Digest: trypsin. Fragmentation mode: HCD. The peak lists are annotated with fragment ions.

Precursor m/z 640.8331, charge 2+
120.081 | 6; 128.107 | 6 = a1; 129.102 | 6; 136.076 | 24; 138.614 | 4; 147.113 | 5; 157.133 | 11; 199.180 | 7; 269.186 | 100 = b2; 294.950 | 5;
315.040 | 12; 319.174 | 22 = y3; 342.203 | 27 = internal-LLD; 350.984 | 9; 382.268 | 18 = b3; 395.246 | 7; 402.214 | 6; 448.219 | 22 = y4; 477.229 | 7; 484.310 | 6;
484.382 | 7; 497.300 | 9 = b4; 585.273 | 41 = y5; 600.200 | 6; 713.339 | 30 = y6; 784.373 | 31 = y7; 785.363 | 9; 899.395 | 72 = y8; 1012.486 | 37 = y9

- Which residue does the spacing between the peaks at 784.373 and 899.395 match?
  Peak-to-peak difference 115.022; matches aspartate (D), residue mass 115.027.

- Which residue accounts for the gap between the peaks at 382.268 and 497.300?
  The distance between the peaks is 115.032, which fits the residue mass of aspartate (D), 115.027.

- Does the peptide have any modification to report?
  Yes; acetylation on the N-terminus.

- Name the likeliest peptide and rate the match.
  [Acetyl]-ILLDAQHESGR
Confidence in the match: 99%